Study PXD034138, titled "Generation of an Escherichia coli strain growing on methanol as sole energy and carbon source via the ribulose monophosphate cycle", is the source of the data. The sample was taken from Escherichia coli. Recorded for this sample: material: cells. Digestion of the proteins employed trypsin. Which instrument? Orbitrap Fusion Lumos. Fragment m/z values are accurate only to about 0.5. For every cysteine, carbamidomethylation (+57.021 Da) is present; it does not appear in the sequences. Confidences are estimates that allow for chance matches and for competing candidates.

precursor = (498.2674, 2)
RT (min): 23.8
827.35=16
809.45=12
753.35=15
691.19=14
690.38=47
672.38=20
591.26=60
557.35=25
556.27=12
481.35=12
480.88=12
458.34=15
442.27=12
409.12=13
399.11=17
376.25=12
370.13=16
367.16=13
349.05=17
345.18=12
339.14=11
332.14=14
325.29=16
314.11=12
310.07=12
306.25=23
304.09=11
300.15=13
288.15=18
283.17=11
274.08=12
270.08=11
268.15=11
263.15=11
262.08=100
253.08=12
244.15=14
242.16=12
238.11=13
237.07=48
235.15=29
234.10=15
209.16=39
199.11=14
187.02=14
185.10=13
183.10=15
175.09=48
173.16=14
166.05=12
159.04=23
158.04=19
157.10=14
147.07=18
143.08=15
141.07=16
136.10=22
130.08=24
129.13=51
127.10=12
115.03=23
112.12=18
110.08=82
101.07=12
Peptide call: APHVLTDSR [firm]
Modifications: none; Monoisotopic mass: 994.5196 Da; Precursor error: +0.7 ppm; Matched intensity: 37%; Species: Escherichia coli; Order taken from the database: A1-P2, L5-D7
Peaks accounted for: y1+ +R = 175.09, y2+ +S = 262.08, y5+ +LTD = 591.26, y6+ +V = 690.38, y7+ +H = 827.35, b3+ +APH = 306.25, y1-H2O+ = 157.10, y1-NH3+ = 158.04, y2-H2O+ = 244.15, y6-H2O+ = 672.38, b3-H2O+ = 288.15, a2+ = 141.07, imm H = 110.08, y6+ 13C = 691.19